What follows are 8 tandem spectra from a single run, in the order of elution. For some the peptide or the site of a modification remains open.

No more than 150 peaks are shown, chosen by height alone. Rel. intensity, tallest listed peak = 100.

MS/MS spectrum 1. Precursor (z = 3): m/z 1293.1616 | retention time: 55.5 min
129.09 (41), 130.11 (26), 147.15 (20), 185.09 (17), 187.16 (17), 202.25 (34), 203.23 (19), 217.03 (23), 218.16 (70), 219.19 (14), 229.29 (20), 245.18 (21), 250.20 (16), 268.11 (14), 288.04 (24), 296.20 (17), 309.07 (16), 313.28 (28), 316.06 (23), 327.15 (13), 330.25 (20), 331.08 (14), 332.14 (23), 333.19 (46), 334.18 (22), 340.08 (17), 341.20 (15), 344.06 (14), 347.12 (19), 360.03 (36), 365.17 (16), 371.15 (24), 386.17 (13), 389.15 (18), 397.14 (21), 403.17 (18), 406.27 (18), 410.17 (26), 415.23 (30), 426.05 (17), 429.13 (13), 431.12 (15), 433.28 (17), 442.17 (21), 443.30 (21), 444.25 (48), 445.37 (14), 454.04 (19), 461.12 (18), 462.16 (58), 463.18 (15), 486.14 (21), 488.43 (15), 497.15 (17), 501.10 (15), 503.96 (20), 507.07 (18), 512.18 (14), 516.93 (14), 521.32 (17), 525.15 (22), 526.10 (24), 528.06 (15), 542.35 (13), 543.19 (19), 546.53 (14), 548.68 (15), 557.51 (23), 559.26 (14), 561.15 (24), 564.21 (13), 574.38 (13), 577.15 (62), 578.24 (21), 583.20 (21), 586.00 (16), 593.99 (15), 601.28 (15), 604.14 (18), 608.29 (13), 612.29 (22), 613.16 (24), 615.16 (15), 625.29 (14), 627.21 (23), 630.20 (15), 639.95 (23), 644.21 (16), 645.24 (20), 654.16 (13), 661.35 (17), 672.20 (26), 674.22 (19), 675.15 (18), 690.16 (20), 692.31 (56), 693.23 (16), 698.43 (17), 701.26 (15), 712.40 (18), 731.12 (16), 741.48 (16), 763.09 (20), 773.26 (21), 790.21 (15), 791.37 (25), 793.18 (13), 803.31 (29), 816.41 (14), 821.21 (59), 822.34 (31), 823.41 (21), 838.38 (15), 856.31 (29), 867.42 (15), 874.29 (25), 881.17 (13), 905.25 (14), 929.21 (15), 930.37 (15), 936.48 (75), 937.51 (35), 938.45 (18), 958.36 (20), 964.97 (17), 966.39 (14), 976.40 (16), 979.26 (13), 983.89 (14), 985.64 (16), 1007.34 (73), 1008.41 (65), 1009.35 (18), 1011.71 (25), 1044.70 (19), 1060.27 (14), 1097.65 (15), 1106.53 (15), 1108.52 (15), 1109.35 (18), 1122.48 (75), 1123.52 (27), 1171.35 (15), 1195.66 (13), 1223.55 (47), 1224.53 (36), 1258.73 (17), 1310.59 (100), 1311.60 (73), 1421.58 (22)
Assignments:
147.15	y1 +K
218.16	y2 +A
333.19	y3 +D
462.16	y4 +E
577.15	y5 +D
692.31	y6 +D
821.21	y7 +E
936.48	y8 +D
1007.34	y9 +A
1122.48	y10 +D
1223.55	y11 +T
1310.59	y12 +S
561.15	b6
690.16	b7 +E
791.37	b8 +T
1108.52	b11 +TTD
129.09	y1-H2O
543.19	b6-H2O
672.20	b7-H2O
773.26	b8-H2O
874.29	b9-H2O
202.25	a3
463.18	y4 M+1
578.24	y5 M+1
693.23	y6 M+1
822.34	y7 M+1
937.51	y8 M+1
1123.52	y10 M+1
1224.53	y11 M+1
1311.60	y12 M+1
Candidate sequences: {"GN[Deamidated]GESDETTTDNNNSGNSNSNSNQQSTDADEDDEDAK": "fair"}

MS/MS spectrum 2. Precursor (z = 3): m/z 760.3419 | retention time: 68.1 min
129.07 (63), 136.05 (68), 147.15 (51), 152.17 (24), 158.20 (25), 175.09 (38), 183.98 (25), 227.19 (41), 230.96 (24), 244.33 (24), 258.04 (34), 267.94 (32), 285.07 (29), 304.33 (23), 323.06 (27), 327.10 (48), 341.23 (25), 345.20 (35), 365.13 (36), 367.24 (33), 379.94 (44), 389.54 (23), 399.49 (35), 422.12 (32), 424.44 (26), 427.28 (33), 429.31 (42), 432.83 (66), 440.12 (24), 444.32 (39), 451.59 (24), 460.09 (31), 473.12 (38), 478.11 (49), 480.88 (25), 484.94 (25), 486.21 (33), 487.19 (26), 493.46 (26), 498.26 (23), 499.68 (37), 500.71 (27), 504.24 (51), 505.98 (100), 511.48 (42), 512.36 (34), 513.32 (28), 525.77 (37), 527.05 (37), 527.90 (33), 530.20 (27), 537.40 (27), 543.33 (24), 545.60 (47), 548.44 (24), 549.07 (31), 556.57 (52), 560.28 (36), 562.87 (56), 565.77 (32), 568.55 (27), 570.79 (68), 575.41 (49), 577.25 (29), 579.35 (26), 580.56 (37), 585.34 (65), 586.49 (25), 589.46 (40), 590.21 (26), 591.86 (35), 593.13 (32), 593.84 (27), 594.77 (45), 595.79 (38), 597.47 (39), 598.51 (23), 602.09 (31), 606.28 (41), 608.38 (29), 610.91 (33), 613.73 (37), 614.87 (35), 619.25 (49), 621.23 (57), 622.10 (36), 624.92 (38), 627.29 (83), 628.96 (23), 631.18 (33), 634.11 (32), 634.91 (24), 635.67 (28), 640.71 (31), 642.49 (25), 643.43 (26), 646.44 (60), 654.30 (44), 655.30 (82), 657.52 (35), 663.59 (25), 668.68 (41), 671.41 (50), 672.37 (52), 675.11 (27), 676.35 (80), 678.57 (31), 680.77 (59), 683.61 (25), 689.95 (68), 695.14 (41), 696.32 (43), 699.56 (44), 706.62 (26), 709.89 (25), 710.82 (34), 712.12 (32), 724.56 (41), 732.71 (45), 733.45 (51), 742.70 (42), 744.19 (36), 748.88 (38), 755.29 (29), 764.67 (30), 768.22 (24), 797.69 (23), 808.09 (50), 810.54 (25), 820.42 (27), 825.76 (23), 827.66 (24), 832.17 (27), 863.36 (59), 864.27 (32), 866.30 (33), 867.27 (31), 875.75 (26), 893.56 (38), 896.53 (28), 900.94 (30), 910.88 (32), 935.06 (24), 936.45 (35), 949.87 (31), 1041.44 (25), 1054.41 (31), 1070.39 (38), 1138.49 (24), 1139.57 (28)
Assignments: -
Candidate sequences: unidentified

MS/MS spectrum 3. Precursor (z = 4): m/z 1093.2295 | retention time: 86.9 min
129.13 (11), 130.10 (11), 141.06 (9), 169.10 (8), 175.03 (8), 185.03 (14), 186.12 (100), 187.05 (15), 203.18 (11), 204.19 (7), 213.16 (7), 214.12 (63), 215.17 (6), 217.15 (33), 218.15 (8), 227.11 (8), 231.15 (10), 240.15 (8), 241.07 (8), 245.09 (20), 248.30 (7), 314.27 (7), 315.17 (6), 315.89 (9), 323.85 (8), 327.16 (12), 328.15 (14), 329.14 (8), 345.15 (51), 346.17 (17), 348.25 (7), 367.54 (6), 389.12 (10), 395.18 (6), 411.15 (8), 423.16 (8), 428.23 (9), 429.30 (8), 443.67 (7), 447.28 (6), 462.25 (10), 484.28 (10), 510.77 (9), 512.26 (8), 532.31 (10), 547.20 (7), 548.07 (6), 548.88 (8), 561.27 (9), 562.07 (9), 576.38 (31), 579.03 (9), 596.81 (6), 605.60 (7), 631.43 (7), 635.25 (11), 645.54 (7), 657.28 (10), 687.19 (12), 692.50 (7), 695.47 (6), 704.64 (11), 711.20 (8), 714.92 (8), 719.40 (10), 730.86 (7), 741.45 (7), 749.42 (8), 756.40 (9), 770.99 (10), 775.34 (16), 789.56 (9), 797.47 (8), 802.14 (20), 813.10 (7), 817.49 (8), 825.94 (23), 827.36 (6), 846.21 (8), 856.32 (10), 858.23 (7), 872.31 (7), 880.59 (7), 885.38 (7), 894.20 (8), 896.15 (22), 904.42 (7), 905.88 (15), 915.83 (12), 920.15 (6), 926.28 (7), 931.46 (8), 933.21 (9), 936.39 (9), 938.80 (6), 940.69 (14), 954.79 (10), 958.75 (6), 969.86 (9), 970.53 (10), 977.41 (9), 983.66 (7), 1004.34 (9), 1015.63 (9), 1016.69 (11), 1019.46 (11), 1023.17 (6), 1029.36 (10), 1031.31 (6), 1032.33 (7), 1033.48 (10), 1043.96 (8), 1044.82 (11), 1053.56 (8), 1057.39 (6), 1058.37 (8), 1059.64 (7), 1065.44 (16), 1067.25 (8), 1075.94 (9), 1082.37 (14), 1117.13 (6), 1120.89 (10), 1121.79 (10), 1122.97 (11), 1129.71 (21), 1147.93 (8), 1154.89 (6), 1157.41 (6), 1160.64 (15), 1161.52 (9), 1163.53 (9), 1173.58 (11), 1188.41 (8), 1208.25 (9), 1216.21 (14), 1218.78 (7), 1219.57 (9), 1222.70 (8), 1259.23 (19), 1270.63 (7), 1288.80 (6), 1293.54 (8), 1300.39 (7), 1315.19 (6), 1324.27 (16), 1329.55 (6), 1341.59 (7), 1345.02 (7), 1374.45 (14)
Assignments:
462.25	y4
576.38	y5 +N
904.42	y8 +EAQ
1161.52	y10 +EQ
1065.44	y18++
1129.71	y19++ +K
1259.23	y22++ +SGD
1374.45	y24++ +TE
214.12	b2 +NV
345.15	b3 +M
129.13	y1-H2O
130.10	y1-NH3
327.16	b3-H2O
328.15	b3-NH3
977.41	a9
186.12	a2 or y2-H2O
775.34	y7 or b7
Candidate sequences: {"NVMITTDDDSDQDATTESGDKPKENLEEEEQEAQNEEGK with an M+1 precursor": "good"}

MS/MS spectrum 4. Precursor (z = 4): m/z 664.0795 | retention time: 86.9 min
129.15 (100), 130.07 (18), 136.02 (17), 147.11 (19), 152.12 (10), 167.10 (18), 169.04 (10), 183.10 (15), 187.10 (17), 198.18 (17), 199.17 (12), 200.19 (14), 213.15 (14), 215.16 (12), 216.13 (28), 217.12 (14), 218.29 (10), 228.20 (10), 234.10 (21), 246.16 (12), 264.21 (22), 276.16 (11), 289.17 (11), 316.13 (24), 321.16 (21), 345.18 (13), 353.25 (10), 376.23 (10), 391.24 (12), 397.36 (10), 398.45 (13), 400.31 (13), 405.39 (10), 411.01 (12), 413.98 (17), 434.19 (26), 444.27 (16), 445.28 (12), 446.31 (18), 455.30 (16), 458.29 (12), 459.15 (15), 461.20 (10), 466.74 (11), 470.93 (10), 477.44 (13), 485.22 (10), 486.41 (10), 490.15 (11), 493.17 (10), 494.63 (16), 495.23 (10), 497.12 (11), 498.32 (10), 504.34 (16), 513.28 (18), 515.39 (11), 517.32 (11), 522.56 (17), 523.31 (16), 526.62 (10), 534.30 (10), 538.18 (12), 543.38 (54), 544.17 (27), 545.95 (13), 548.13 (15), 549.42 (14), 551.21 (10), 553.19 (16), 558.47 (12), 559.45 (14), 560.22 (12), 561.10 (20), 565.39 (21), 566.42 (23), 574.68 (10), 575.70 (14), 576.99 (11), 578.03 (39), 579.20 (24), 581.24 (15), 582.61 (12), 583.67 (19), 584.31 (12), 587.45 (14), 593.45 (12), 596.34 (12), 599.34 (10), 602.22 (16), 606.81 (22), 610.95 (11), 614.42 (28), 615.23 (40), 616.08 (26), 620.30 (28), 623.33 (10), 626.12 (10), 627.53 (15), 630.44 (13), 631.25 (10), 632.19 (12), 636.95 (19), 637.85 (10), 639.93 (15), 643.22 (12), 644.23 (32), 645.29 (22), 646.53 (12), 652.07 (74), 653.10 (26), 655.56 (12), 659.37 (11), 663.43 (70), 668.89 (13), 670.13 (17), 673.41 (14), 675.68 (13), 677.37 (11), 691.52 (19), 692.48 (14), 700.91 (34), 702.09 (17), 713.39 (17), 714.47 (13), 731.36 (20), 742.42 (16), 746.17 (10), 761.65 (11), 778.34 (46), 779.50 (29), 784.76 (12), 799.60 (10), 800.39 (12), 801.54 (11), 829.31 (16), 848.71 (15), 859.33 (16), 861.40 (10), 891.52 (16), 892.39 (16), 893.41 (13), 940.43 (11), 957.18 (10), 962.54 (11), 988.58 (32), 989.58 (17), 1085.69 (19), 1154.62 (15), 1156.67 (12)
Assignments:
147.11	y1 +K
234.10	y2 +S
321.16	y3 +S
434.19	y4 +L
620.30	y6 +SV
778.34	y8 +SA
891.52	y9 +L
988.58	y10 +P
543.38	y11++ +P
829.31	b7
700.91	b12++
216.13	y2-H2O
578.03	y12-H3PO4++
644.23	b6-H3PO4
859.33	b8-H3PO4
652.07	b12-H3PO4++
129.15	a1 or y1-H2O
779.50	y8 M+1
989.58	y10 M+1
Candidate sequences: {"RT[Phospho]SSTESKPFAKS[Phospho]PPLSASVLSSK with an M+1 precursor": "fair", "RTSS[Phospho]TESKPFAKS[Phospho]PPLSASVLSSK with an M+1 precursor": "speculative"}
Localization is not certain.

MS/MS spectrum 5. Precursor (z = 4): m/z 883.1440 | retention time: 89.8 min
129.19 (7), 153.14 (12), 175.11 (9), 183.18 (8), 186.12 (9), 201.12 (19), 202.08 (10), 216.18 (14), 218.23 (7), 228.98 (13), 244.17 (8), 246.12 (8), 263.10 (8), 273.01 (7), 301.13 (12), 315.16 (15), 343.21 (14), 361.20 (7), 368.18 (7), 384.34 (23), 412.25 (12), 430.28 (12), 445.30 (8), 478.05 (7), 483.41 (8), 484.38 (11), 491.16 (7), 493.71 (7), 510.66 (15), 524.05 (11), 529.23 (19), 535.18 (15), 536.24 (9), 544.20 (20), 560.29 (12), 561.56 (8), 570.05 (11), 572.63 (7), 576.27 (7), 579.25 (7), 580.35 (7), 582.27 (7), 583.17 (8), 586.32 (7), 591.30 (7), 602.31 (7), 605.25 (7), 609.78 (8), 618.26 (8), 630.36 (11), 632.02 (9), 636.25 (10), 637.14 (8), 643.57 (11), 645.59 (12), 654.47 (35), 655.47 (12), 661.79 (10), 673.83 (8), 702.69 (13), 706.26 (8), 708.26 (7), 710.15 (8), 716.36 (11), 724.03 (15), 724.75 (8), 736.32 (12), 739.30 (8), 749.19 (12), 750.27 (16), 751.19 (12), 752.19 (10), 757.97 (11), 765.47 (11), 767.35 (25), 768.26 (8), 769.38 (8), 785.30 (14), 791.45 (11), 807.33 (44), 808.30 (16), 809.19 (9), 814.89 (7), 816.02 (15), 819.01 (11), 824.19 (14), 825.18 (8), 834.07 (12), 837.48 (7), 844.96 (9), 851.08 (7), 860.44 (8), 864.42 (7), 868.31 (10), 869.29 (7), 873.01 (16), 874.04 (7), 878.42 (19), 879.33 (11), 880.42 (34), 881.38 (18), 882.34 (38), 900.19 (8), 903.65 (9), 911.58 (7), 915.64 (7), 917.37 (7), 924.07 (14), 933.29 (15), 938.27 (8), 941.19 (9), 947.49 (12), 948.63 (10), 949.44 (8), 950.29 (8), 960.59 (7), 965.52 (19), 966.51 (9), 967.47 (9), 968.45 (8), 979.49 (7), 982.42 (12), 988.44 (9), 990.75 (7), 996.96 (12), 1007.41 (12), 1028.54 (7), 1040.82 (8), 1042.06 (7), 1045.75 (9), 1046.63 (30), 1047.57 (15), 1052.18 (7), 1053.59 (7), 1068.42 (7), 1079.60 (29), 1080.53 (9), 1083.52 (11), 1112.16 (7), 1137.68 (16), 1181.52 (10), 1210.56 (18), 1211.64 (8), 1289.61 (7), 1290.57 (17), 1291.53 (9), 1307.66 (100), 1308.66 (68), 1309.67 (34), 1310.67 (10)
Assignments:
175.11	y1 +R
361.20	y3 +SV
636.25	y6 +TSS
807.33	y8 +GN
878.42	y9 +A
965.52	y10 +S
1079.60	y11 +N
1210.56	y12 +M
1307.66	y13 +P
654.47	y13++
924.07	y17++
301.13	b2 +HY
630.36	b5 +EEA
767.35	b6 +H
384.34	b6++
880.42	b7 +I
967.47	b8 +S
484.38	b8++
1068.42	b9 +T
343.21	y3-H2O
860.44	y9-H2O
947.49	y10-H2O
1289.61	y13-H2O
1290.57	y13-NH3
602.31	a5
739.30	a6
430.28	b3 or y4-H2O
535.18	y5 or b9++
750.27	y7 or b6-NH3
768.26	b6 M+1
808.30	y8 M+1
879.33	y9 M+1
881.38	b7 M+1
966.51	y10 M+1
1080.53	y11 M+1
1211.64	y12 M+1
1291.53	y13-NH3 M+1
1308.66	y13 M+1
Candidate sequences: {"HYEEAHISTSPNTTNMS[Phospho]QIPMNSAGNTSSSVR with an M+1 precursor": "tentative", "HYEEAHISTS[Phospho]PNTTNMSQIPMNSAGNTSSSVR with an M+1 precursor": "speculative", "HYEEAHIST[Phospho]SPNTTNMSQIPMNSAGNTSSSVR with an M+1 precursor": "speculative", "HYEEAHISTSPNTT[Phospho]NMSQIPMNSAGNTSSSVR with an M+1 precursor": "speculative"}
Localization is not certain.

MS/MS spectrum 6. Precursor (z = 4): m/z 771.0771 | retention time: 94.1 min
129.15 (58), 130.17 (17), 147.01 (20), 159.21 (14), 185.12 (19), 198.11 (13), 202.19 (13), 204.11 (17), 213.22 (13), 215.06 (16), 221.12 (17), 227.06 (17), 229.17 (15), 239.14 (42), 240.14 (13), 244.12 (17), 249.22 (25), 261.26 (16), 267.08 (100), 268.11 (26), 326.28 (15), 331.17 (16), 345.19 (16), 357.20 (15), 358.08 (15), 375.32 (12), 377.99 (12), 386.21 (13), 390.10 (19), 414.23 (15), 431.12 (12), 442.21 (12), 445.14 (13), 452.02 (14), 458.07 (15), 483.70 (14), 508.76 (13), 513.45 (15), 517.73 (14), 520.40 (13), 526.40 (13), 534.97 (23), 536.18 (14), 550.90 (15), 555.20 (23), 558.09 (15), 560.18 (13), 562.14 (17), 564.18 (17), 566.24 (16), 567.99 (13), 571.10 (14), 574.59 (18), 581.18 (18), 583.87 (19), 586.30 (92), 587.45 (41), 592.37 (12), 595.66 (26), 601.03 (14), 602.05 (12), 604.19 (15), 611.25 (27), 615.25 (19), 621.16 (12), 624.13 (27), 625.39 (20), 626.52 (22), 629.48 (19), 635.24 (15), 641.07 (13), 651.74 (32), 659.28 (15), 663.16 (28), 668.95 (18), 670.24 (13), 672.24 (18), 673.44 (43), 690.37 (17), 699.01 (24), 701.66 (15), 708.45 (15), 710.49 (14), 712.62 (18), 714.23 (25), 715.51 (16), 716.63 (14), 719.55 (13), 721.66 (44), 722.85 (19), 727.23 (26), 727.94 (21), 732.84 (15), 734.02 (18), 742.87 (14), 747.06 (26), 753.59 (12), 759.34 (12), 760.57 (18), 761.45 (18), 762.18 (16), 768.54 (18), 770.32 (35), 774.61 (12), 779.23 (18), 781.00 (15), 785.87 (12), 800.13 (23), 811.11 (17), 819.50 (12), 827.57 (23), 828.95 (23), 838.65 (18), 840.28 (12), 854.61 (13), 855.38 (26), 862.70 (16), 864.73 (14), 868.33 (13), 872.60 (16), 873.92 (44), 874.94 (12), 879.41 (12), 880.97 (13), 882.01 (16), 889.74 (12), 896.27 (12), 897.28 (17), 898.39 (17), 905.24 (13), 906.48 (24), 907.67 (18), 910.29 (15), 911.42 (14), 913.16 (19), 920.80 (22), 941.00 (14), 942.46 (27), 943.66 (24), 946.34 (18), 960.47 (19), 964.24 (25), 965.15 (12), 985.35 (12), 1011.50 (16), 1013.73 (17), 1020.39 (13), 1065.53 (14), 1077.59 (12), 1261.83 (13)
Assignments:
147.01	y1 +K
204.11	y2 +G
261.26	y3 +G
390.10	y4 +E
586.30	y6 +PV
714.23	y7 +K
827.57	y8 +L
942.46	y9 +D
267.08	b2 +HE
898.39	b14++
129.15	y1-H2O
873.92	y23-H3PO4+++
239.14	a2
587.45	y6 M+1
Candidate sequences: {"HEPY[Phospho]S[Phospho]QRFGSDTDDDDIDLKPVEGGK with an M+1 precursor": "speculative", "HEPYS[Phospho]QRFGS[Phospho]DTDDDDIDLKPVEGGK with an M+1 precursor": "speculative", "HEPYS[Phospho]QRFGSDT[Phospho]DDDDIDLKPVEGGK with an M+1 precursor": "speculative", "HEPYSQRFGS[Phospho]DT[Phospho]DDDDIDLKPVEGGK with an M+1 precursor": "speculative"}
Localization is not certain.

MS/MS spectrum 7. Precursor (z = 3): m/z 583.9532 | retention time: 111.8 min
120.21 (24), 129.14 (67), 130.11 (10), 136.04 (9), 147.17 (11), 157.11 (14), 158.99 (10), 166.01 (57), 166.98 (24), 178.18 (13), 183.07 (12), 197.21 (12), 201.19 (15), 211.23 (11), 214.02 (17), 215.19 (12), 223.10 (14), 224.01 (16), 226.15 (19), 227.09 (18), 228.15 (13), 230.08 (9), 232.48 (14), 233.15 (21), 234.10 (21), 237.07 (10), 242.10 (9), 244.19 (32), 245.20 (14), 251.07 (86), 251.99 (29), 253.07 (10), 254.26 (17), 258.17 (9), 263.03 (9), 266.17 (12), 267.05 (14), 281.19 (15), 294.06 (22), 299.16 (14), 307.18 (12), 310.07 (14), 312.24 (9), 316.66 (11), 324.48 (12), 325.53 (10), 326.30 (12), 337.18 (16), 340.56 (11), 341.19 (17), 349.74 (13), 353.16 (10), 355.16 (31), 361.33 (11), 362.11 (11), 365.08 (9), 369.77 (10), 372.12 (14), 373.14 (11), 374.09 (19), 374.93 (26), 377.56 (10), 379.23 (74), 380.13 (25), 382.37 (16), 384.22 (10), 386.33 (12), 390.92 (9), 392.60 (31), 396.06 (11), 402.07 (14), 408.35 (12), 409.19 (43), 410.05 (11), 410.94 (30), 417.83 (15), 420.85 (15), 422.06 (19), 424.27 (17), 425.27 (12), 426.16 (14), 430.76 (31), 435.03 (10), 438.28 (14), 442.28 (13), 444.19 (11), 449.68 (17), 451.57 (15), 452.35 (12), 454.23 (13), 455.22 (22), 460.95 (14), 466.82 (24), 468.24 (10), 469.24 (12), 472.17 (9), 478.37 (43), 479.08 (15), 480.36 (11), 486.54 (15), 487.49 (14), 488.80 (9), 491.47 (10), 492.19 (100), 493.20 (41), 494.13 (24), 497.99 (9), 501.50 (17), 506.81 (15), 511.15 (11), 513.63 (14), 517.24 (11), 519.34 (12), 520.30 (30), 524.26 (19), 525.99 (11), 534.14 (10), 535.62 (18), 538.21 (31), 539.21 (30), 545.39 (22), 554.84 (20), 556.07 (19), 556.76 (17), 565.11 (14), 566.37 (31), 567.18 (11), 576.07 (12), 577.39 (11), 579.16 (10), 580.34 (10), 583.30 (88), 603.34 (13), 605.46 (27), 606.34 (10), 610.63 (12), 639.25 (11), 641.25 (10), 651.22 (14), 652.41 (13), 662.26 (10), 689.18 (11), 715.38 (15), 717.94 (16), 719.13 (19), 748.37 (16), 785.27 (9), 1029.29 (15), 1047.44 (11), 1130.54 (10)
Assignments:
166.01	y1 +F
294.06	y2 +K
409.19	y3 +D
538.21	y4 +E
651.22	y5 +L
748.37	y6 +P
251.07	b2 +LH
379.23	b3 +Q
492.19	b4 +L
417.83	b7++ +LND
233.15	b2-H2O
362.11	b3-NH3
223.10	a2
380.13	b3 M+1
410.05	y3 M+1
493.20	b4 M+1
Candidate sequences: {"LHQLLNDS[Phospho]PLEDKF with an M+1 precursor": "firm"}

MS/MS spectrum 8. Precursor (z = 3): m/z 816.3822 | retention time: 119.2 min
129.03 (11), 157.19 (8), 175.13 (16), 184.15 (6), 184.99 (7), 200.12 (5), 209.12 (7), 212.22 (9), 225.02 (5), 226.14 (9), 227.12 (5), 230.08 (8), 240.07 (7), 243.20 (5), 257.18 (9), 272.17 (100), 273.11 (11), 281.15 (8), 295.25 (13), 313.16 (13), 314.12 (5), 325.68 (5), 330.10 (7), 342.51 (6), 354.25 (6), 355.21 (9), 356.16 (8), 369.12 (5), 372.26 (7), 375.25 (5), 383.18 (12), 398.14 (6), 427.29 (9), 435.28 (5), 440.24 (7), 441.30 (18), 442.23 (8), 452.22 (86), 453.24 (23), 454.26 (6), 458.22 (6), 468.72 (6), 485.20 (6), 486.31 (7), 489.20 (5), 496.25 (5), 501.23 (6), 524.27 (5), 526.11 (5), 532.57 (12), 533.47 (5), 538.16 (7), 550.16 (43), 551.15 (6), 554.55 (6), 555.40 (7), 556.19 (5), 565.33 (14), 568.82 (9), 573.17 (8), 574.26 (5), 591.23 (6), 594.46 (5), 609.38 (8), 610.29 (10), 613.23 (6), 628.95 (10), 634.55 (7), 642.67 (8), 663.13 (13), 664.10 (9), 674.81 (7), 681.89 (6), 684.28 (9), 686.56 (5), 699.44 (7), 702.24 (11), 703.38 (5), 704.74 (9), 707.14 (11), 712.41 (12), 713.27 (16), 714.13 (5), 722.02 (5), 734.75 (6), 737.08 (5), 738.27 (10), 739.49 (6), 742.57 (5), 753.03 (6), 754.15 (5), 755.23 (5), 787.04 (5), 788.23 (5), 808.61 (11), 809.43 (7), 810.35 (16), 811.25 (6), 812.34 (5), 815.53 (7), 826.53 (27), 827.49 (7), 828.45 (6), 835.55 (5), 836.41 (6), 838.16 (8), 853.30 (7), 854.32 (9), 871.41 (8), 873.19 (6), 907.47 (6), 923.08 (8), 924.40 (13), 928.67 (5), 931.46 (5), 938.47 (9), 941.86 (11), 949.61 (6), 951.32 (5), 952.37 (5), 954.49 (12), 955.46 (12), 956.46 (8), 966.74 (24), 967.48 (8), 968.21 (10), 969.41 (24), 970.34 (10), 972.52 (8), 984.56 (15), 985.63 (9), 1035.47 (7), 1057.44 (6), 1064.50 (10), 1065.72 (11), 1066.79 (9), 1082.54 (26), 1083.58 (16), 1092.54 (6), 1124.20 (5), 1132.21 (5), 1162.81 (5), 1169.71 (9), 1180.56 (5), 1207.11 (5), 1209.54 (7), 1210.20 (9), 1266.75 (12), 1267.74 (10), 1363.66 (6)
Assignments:
175.13	y1 +R
272.17	y2 +P
550.16	y4 +PT[Phospho]
663.13	y5 +I
810.35	y6 +F
924.40	y7 +N
1180.56	y9 +QQ
230.08	b2 +KT
854.32	b7
969.41	b8 +D
157.19	y1-H2O
355.21	y3-H3PO4
452.22	y4-H3PO4
565.33	y5-H3PO4
712.41	y6-H3PO4
826.53	y7-H3PO4
954.49	y8-H3PO4
212.22	b2-H2O
427.29	b4-H3PO4
836.41	b7-H2O
871.41	b8-H3PO4
984.56	b9-H3PO4
1064.50	b9-H2O
369.12	a3
1082.54	b9 or y9-H3PO4
1266.75	b11 or y11-H3PO4
551.15	y4 M+1
811.25	y6 M+1
827.49	y7-H3PO4 M+1
970.34	b8 M+1
985.63	b9-H3PO4 M+1
Candidate sequences: {"KTS[Phospho]QSLEDLPSQQNFIPT[Phospho]PR with an M+1 precursor": "tentative", "KTSQS[Phospho]LEDLPSQQNFIPT[Phospho]PR with an M+1 precursor": "tentative", "KT[Phospho]SQSLEDLPSQQNFIPT[Phospho]PR with an M+1 precursor": "speculative"}
Localization is not certain.

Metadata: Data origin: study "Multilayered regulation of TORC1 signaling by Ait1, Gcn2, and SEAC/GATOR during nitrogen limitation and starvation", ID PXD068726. Derived from Saccharomyces cerevisiae. Protease: trypsin. Recorded on Orbitrap Fusion Lumos. Fragments were measured at unit resolution, so match them within 0.5 m/z.